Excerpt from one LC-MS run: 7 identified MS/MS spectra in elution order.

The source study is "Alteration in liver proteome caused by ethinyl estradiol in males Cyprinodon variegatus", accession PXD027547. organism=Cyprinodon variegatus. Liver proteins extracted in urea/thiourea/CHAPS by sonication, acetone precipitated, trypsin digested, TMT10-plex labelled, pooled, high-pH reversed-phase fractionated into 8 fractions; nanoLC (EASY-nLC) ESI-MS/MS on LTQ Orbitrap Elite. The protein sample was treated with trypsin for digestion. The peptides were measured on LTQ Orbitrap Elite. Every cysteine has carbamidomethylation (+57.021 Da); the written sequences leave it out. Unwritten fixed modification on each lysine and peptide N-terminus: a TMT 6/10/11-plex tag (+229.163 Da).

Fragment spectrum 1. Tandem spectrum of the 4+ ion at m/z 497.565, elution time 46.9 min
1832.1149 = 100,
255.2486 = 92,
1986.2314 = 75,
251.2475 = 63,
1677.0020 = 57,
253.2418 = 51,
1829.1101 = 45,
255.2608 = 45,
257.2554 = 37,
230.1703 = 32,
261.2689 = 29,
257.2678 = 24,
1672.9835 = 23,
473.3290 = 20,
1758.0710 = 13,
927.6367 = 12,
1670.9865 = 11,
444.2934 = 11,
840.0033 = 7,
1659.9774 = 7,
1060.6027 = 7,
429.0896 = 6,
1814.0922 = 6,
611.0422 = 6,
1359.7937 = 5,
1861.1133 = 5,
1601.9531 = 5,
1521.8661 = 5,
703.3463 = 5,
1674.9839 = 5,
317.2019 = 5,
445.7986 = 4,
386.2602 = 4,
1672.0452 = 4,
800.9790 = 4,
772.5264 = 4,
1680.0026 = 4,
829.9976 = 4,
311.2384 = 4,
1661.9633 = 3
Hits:
1) SQEEKPKPK (90%)
Formula: C78[13C]16H159N17[15N]4O24 | Intensity explained: 10% | Cleavages seen: 4 of 8 | Precursor neutral mass: 1986.231 Da
Assigned peaks:
1832.1149 = 100 "unassigned",
255.2486 = 92 "unassigned",
1986.2314 = 75 "unassigned",
251.2475 = 63 "unassigned",
1677.0020 = 57 "unassigned",
253.2418 = 51 "unassigned",
1829.1101 = 45 "unassigned",
255.2608 = 45 "unassigned",
257.2554 = 37 "unassigned",
230.1703 = 32 "intact tag",
261.2689 = 29 "unassigned",
257.2678 = 24 "unassigned",
1672.9835 = 23 "unassigned",
473.3290 = 20 "y2",
1758.0710 = 13 "unassigned",
927.6367 = 12 "y4",
1670.9865 = 11 "unassigned",
444.2934 = 11 "unassigned",
840.0033 = 7 "unassigned",
1659.9774 = 7 "unassigned",
1060.6027 = 7 "b5",
429.0896 = 6 "unassigned",
1814.0922 = 6 "unassigned",
611.0422 = 6 "unassigned",
1359.7937 = 5 "unassigned",
1861.1133 = 5 "unassigned",
1601.9531 = 5 "unassigned",
1521.8661 = 5 "unassigned",
703.3463 = 5 "b4",
1674.9839 = 5 "unassigned",
317.2019 = 5 "b1",
445.7986 = 4 "unassigned",
386.2602 = 4 "unassigned",
1672.0452 = 4 "unassigned",
800.9790 = 4 "unassigned",
772.5264 = 4 "unassigned",
1680.0026 = 4 "unassigned",
829.9976 = 4 "unassigned",
311.2384 = 4 "unassigned",
1661.9633 = 3 "unassigned"

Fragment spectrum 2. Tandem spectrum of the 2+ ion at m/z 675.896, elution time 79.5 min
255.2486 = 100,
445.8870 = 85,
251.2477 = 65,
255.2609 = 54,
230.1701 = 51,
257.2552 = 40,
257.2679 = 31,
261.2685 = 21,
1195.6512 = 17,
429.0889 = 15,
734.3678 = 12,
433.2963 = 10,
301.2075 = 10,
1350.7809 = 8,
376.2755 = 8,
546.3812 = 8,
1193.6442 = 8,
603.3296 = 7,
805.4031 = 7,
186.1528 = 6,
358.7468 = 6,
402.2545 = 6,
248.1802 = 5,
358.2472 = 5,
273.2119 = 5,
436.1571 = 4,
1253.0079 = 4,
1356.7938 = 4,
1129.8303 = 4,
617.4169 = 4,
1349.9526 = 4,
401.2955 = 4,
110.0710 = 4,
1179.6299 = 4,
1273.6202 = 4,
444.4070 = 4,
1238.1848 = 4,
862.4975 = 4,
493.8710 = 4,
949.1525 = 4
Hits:
1) ATSNMALGK (90%)
Formula: C52[13C]8H105N13[15N]2O17S | Intensity explained: 21% | Cleavages seen: 8 of 8 | Precursor neutral mass: 1349.777 Da
Assigned peaks:
255.2486 = 100 "unassigned",
445.8870 = 85 "unassigned",
251.2477 = 65 "unassigned",
255.2609 = 54 "unassigned",
230.1701 = 51 "intact tag",
257.2552 = 40 "unassigned",
257.2679 = 31 "unassigned",
261.2685 = 21 "unassigned",
1195.6512 = 17 "unassigned",
429.0889 = 15 "unassigned",
734.3678 = 12 "b5",
433.2963 = 10 "y2",
301.2075 = 10 "b1",
1350.7809 = 8 "parent",
376.2755 = 8 "y1",
546.3812 = 8 "y3",
1193.6442 = 8 "unassigned",
603.3296 = 7 "b4",
805.4031 = 7 "b6",
186.1528 = 6 "unassigned",
358.7468 = 6 "unassigned",
402.2545 = 6 "b2",
248.1802 = 5 "unassigned",
358.2472 = 5 "unassigned",
273.2119 = 5 "a1",
436.1571 = 4 "unassigned",
1253.0079 = 4 "unassigned",
1356.7938 = 4 "unassigned",
1129.8303 = 4 "unassigned",
617.4169 = 4 "y4",
1349.9526 = 4 "unassigned",
401.2955 = 4 "unassigned",
110.0710 = 4 "unassigned",
1179.6299 = 4 "unassigned",
1273.6202 = 4 "unassigned",
444.4070 = 4 "unassigned",
1238.1848 = 4 "unassigned",
862.4975 = 4 "y6",
493.8710 = 4 "unassigned",
949.1525 = 4 "unassigned"

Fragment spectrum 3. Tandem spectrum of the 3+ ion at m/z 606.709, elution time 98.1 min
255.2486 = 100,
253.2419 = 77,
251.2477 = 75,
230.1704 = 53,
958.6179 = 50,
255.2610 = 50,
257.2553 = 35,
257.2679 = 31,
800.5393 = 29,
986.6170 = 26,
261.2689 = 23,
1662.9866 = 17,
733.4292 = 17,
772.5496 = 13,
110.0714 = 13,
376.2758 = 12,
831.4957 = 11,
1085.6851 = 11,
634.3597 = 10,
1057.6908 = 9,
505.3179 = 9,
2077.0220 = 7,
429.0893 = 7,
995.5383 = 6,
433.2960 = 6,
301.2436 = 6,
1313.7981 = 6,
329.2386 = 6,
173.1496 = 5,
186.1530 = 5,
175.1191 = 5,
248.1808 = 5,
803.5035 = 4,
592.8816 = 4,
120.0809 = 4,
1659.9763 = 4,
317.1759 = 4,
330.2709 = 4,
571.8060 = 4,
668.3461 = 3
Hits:
1) VKNWVVEEK (99%)
Formula: C76[13C]12H143N16[15N]3O21 | Intensity explained: 34% | Cleavages seen: 7 of 8 | Precursor neutral mass: 1817.105 Da
Assigned peaks:
255.2486 = 100 "unassigned",
253.2419 = 77 "unassigned",
251.2477 = 75 "unassigned",
230.1704 = 53 "intact tag",
958.6179 = 50 "a4",
255.2610 = 50 "unassigned",
257.2553 = 35 "unassigned",
257.2679 = 31 "unassigned",
800.5393 = 29 "b3",
986.6170 = 26 "b4",
261.2689 = 23 "unassigned",
1662.9866 = 17 "unassigned",
733.4292 = 17 "y4",
772.5496 = 13 "a3",
110.0714 = 13 "unassigned",
376.2758 = 12 "y1",
831.4957 = 11 "unassigned",
1085.6851 = 11 "b5",
634.3597 = 10 "y3",
1057.6908 = 9 "a5",
505.3179 = 9 "y2",
2077.0220 = 7 "unassigned",
429.0893 = 7 "unassigned",
995.5383 = 6 "unassigned",
433.2960 = 6 "unassigned",
301.2436 = 6 "a1",
1313.7981 = 6 "b7",
329.2386 = 6 "b1",
173.1496 = 5 "unassigned",
186.1530 = 5 "unassigned",
175.1191 = 5 "unassigned",
248.1808 = 5 "unassigned",
803.5035 = 4 "unassigned",
592.8816 = 4 "b6++",
120.0809 = 4 "unassigned",
1659.9763 = 4 "unassigned",
317.1759 = 4 "unassigned",
330.2709 = 4 "unassigned",
571.8060 = 4 "unassigned",
668.3461 = 3 "unassigned"

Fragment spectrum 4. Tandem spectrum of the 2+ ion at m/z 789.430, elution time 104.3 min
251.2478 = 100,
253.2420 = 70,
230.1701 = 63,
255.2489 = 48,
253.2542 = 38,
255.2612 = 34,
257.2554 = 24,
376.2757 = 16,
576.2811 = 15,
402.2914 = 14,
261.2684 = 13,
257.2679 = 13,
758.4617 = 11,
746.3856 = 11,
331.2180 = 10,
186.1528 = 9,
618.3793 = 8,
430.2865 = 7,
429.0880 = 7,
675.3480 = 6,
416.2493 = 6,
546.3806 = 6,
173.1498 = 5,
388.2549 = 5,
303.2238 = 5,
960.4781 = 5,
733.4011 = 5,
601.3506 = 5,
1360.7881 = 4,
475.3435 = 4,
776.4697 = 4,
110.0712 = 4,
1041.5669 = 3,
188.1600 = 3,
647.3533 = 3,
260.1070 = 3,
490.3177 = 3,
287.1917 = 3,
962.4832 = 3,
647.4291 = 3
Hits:
1) WCVAVDQNK (90%)
Formula: C64[13C]8H114N16[15N]2O19S | Intensity explained: 25% | Cleavages seen: 8 of 8 | Precursor neutral mass: 1576.845 Da
Assigned peaks:
251.2478 = 100 "unassigned",
253.2420 = 70 "unassigned",
230.1701 = 63 "intact tag",
255.2489 = 48 "unassigned",
253.2542 = 38 "unassigned",
255.2612 = 34 "unassigned",
257.2554 = 24 "unassigned",
376.2757 = 16 "y1",
576.2811 = 15 "b2",
402.2914 = 14 "unassigned",
261.2684 = 13 "unassigned",
257.2679 = 13 "unassigned",
758.4617 = 11 "unassigned",
746.3856 = 11 "b4",
331.2180 = 10 "unassigned",
186.1528 = 9 "unassigned",
618.3793 = 8 "y3",
430.2865 = 7 "unassigned",
429.0880 = 7 "unassigned",
675.3480 = 6 "b3",
416.2493 = 6 "b1",
546.3806 = 6 "unassigned",
173.1498 = 5 "unassigned",
388.2549 = 5 "a1",
303.2238 = 5 "unassigned",
960.4781 = 5 "b6",
733.4011 = 5 "y4",
601.3506 = 5 "y3-NH3",
1360.7881 = 4 "unassigned",
475.3435 = 4 "unassigned",
776.4697 = 4 "unassigned",
110.0712 = 4 "unassigned",
1041.5669 = 3 "unassigned",
188.1600 = 3 "unassigned",
647.3533 = 3 "a3",
260.1070 = 3 "unassigned",
490.3177 = 3 "y2",
287.1917 = 3 "unassigned",
962.4832 = 3 "unassigned",
647.4291 = 3 "unassigned"

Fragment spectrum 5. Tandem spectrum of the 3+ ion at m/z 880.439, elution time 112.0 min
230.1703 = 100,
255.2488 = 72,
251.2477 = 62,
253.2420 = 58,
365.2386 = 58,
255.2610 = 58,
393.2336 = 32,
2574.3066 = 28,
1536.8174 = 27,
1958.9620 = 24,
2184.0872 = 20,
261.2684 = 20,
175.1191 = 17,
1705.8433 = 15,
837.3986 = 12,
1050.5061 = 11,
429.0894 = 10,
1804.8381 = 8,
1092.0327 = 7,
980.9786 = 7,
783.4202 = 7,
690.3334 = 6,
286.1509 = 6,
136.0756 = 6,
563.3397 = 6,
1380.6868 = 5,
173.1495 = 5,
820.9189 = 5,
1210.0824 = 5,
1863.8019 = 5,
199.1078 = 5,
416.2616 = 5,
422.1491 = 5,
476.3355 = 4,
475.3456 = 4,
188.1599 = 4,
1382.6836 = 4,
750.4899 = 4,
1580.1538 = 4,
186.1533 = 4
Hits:
1) YPTM[Oxidation]YSDKENVFNCIQR (90%)
Formula: C110[13C]8H181N27[15N]2O35S2 | Intensity explained: 39% | Cleavages seen: 7 of 16 | Protein: Glutathione S-transferase 3, mitochondrial (A0A3Q2DCQ5) | Precursor neutral mass: 2638.295 Da
Assigned peaks:
230.1703 = 100 "intact tag",
255.2488 = 72 "unassigned",
251.2477 = 62 "unassigned",
253.2420 = 58 "unassigned",
365.2386 = 58 "a1",
255.2610 = 58 "unassigned",
393.2336 = 32 "b1",
2574.3066 = 28 "unassigned",
1536.8174 = 27 "y10",
1958.9620 = 24 "unassigned",
2184.0872 = 20 "unassigned",
261.2684 = 20 "unassigned",
175.1191 = 17 "y1",
1705.8433 = 15 "unassigned",
837.3986 = 12 "y6",
1050.5061 = 11 "y8",
429.0894 = 10 "unassigned",
1804.8381 = 8 "unassigned",
1092.0327 = 7 "unassigned",
980.9786 = 7 "unassigned",
783.4202 = 7 "unassigned",
690.3334 = 6 "y5",
286.1509 = 6 "y2-NH3",
136.0756 = 6 "imm(Y)",
563.3397 = 6 "a3",
1380.6868 = 5 "unassigned",
173.1495 = 5 "unassigned",
820.9189 = 5 "unassigned",
1210.0824 = 5 "unassigned",
1863.8019 = 5 "unassigned",
199.1078 = 5 "unassigned",
416.2616 = 5 "y3",
422.1491 = 5 "int FNC",
476.3355 = 4 "unassigned",
475.3456 = 4 "unassigned",
188.1599 = 4 "unassigned",
1382.6836 = 4 "unassigned",
750.4899 = 4 "unassigned",
1580.1538 = 4 "unassigned",
186.1533 = 4 "unassigned"

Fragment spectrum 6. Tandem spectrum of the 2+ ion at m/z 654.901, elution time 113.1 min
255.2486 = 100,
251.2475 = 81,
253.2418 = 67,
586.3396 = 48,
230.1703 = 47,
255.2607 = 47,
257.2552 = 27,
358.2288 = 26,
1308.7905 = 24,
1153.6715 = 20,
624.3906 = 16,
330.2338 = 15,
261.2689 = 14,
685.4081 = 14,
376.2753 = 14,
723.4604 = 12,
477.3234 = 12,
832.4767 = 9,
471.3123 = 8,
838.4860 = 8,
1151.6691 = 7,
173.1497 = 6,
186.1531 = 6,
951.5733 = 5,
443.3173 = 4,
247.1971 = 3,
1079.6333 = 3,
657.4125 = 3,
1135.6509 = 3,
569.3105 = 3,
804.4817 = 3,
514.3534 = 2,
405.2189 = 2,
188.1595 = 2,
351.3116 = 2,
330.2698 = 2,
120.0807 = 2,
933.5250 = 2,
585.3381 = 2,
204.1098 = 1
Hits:
1) QLDVFTK (99%)
Formula: C55[13C]8H103N11[15N]2O16 | Intensity explained: 41% | Cleavages seen: 6 of 6 | Precursor neutral mass: 1307.787 Da
Assigned peaks:
255.2486 = 100 "unassigned",
251.2475 = 81 "unassigned",
253.2418 = 67 "unassigned",
586.3396 = 48 "b3",
230.1703 = 47 "intact tag",
255.2607 = 47 "unassigned",
257.2552 = 27 "unassigned",
358.2288 = 26 "b1",
1308.7905 = 24 "parent",
1153.6715 = 20 "unassigned",
624.3906 = 16 "y3",
330.2338 = 15 "a1",
261.2689 = 14 "unassigned",
685.4081 = 14 "b4",
376.2753 = 14 "y1",
723.4604 = 12 "y4",
477.3234 = 12 "y2",
832.4767 = 9 "b5",
471.3123 = 8 "b2",
838.4860 = 8 "y5",
1151.6691 = 7 "unassigned",
173.1497 = 6 "unassigned",
186.1531 = 6 "unassigned",
951.5733 = 5 "y6",
443.3173 = 4 "a2",
247.1971 = 3 "unassigned",
1079.6333 = 3 "unassigned",
657.4125 = 3 "a4",
1135.6509 = 3 "unassigned",
569.3105 = 3 "b3-NH3",
804.4817 = 3 "a5",
514.3534 = 2 "unassigned",
405.2189 = 2 "unassigned",
188.1595 = 2 "unassigned",
351.3116 = 2 "unassigned",
330.2698 = 2 "unassigned",
120.0807 = 2 "imm(F)",
933.5250 = 2 "b6",
585.3381 = 2 "unassigned",
204.1098 = 1 "unassigned"

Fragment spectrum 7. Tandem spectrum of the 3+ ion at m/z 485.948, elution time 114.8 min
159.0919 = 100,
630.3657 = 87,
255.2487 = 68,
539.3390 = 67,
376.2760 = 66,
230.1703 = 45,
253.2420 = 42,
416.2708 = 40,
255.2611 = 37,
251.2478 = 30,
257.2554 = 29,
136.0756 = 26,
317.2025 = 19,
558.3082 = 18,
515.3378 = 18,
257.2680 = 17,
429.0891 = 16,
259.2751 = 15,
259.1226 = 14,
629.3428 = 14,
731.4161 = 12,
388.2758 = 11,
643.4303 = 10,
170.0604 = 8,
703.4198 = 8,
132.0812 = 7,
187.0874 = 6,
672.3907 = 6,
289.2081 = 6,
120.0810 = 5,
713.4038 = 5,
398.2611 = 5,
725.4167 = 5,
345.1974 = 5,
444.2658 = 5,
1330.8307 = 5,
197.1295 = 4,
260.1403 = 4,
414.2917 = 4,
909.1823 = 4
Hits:
1) SVVDTWYK (99%)
Formula: C63[13C]8H108N12[15N]2O18 | Intensity explained: 58% | Cleavages seen: 7 of 7 | Protein: Cystathionine beta-synthase (A0A3Q2D3F5) | Precursor neutral mass: 1454.822 Da
Assigned peaks:
159.0919 = 100 "imm(W)",
630.3657 = 87 "b4",
255.2487 = 68 "unassigned",
539.3390 = 67 "y2",
376.2760 = 66 "y1",
230.1703 = 45 "intact tag",
253.2420 = 42 "unassigned",
416.2708 = 40 "b2",
255.2611 = 37 "unassigned",
251.2478 = 30 "unassigned",
257.2554 = 29 "unassigned",
136.0756 = 26 "imm(Y)",
317.2025 = 19 "b1",
558.3082 = 18 "unassigned",
515.3378 = 18 "b3",
257.2680 = 17 "unassigned",
429.0891 = 16 "unassigned",
259.2751 = 15 "unassigned",
259.1226 = 14 "unassigned",
629.3428 = 14 "unassigned",
731.4161 = 12 "b5",
388.2758 = 11 "a2",
643.4303 = 10 "unassigned",
170.0604 = 8 "unassigned",
703.4198 = 8 "a5",
132.0812 = 7 "unassigned",
187.0874 = 6 "unassigned",
672.3907 = 6 "unassigned",
289.2081 = 6 "a1",
120.0810 = 5 "unassigned",
713.4038 = 5 "b5-H2O",
398.2611 = 5 "b2-H2O",
725.4167 = 5 "y3",
345.1974 = 5 "unassigned",
444.2658 = 5 "unassigned",
1330.8307 = 5 "unassigned",
197.1295 = 4 "unassigned",
260.1403 = 4 "unassigned",
414.2917 = 4 "unassigned",
909.1823 = 4 "unassigned"